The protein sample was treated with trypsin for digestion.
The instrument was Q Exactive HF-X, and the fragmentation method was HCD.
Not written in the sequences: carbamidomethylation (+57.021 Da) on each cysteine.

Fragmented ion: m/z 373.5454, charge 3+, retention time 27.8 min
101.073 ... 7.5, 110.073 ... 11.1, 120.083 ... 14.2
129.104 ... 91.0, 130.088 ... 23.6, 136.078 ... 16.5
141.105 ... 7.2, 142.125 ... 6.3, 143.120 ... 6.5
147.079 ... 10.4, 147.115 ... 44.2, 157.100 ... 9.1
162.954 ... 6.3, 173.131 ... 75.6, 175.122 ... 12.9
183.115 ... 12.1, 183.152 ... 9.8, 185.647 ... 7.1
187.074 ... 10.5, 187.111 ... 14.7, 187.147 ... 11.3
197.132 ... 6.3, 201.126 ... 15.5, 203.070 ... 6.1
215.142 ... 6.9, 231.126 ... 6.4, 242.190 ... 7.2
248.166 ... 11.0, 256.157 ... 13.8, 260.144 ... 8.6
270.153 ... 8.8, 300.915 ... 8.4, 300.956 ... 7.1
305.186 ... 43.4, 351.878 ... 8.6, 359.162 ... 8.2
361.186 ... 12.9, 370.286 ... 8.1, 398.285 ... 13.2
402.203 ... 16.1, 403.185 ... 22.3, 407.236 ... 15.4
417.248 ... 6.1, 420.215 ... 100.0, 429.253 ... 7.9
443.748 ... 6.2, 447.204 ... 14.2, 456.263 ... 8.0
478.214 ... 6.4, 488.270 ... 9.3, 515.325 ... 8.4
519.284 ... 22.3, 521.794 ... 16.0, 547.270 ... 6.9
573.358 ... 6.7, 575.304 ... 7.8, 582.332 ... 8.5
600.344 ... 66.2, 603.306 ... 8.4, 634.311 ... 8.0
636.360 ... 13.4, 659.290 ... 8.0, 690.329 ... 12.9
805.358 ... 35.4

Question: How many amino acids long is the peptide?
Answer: Number of residues: 11.

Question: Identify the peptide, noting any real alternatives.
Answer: KIGVSDVN[Deamidated]GTK (almost certain, 99%)

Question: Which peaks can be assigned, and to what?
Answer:
y1-18	129.10
y1-17	130.09
b3-18^2	141.11
y1	147.12
b2	242.19
y2	248.17
y5^2	260.14
y3	305.19
GVSD internal	359.16
a4	370.29
b4	398.29
y4-18	402.20
y4-17	403.19
y4	420.22
y5	519.28
b6-18	582.33
b6	600.34
y6	634.31

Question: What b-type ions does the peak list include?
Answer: b2, b4 and b6.

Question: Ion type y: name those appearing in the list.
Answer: y1, y2, y3, y4, y5 and y6.

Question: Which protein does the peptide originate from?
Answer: ATP-dependent Clp protease ATP-binding subunit (RAK27_12115, A0AAW9JXQ5, Carnobacterium maltaromaticum), residues 144 to 154.